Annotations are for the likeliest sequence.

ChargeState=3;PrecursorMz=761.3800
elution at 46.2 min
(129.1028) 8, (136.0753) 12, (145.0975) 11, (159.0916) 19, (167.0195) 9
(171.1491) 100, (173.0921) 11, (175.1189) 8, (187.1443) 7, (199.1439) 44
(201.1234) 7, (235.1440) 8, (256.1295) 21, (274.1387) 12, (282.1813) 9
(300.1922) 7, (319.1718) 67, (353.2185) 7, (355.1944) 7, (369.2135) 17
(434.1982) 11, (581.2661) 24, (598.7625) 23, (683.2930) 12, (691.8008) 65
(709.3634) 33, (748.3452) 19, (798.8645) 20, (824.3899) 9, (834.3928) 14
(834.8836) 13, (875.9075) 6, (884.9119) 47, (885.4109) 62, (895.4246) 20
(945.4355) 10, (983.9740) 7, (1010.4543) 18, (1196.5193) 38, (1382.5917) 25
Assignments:
175.1189: y1
319.1718: y3
434.1982: y4
581.2661: y5
709.3634: y6
824.3899: y7
895.4246: y8
1010.4543: y9
1196.5193: y11
598.7625: y11++
1382.5917: y12
691.8008: y12++
748.3452: y13++
798.8645: y14++
834.3928: y15++
884.9119: y16++
983.9740: y18++
683.2930: y12-NH3++
875.9075: y16-H2O++
145.0975: internal TA-CO
171.1491: internal VV-CO
173.0921: internal TA
199.1439: internal VV
201.1234: internal VT
256.1295: internal TAT-H2O
274.1387: internal TAT
282.1813: internal VVT-H2O
300.1922: internal VVT
159.0916: imm. W
885.4109: y16++ 13C
Likeliest peptide: [Carbamyl]-SGKVVTATLWGEDADKFDGSR (confidence 90%)
PTMs: carbamylation on the N-terminus; Formula: C98H152N28O35; Calculated monoisotopic mass: 2281.0975 Da; Intensity explained: 89%; Bond coverage: 15 of 20; Species: Homo sapiens; Observed mass: 2281.118 Da; Stretches of unproven order: S1-K3, G11-E12, G19-S20

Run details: The sample was obtained from Homo sapiens. Fragmentation by HCD.